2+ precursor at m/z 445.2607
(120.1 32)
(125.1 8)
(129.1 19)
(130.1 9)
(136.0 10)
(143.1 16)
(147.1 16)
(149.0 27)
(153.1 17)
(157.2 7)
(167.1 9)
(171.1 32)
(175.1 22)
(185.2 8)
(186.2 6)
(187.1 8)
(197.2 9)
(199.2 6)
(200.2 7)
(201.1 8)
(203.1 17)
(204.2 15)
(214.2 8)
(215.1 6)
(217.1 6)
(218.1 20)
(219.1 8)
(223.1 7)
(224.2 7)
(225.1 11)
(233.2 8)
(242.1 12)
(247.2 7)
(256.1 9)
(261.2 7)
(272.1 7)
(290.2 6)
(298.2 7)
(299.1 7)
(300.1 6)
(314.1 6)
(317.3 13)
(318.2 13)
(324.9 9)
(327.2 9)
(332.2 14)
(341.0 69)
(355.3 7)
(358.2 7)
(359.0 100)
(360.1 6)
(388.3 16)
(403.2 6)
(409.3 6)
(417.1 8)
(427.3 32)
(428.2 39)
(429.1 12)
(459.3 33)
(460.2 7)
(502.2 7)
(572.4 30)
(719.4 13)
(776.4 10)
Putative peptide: (ac)-AGFLAAVAK [highly likely]
Molecular formula: C42H68N10O11
Theoretical neutral mass: 888.5069 Da
Error: -0.1 ppm
Matched intensity: 35%
Cleavages seen: 8 of 8
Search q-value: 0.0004
Stretches of unproven order: none
Fragment ions:
(120.1 32) immonium F
(125.1 8) ?
(129.1 19) y1-H2O
(130.1 9) ?
(136.0 10) ?
(143.1 16) a2
(147.1 16) y1
(149.0 27) ?
(153.1 17) b2-H2O
(157.2 7) ?
(167.1 9) ?
(171.1 32) b2
(175.1 22) ?
(185.2 8) ?
(186.2 6) ?
(187.1 8) ?
(197.2 9) ?
(199.2 6) ?
(200.2 7) y2-H2O
(201.1 8) y2-NH3
(203.1 17) ?
(204.2 15) ?
(214.2 8) ?
(215.1 6) ?
(217.1 6) ?
(218.1 20) y2
(219.1 8) ?
(223.1 7) ?
(224.2 7) ?
(225.1 11) ?
(233.2 8) ?
(242.1 12) ?
(247.2 7) ?
(256.1 9) ?
(261.2 7) ?
(272.1 7) ?
(290.2 6) a3
(298.2 7) ?
(299.1 7) y3-H2O
(300.1 6) ?
(314.1 6) ?
(317.3 13) y3
(318.2 13) b3
(324.9 9) ?
(327.2 9) ?
(332.2 14) ?
(341.0 69) ?
(355.3 7) ?
(358.2 7) ?
(359.0 100) ?
(360.1 6) ?
(388.3 16) y4
(403.2 6) ?
(409.3 6) ?
(417.1 8) ?
(427.3 32) ?
(428.2 39) ?
(429.1 12) ?
(459.3 33) y5
(460.2 7) y5 iso1
(502.2 7) b5
(572.4 30) y6
(719.4 13) y7
(776.4 10) y8

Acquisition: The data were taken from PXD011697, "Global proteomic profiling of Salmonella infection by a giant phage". Organism(s): Salmonella phage SPN3US. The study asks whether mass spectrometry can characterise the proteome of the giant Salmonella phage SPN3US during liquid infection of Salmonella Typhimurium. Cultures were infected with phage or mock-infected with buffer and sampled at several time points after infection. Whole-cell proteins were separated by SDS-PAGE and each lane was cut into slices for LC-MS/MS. Sample conditions: material: cells; medium: M9CA medium with glucose. Digested with trypsin. Instrument: Orbitrap Fusion Lumos. Fragments were measured at unit resolution, so match them within 0.5 m/z.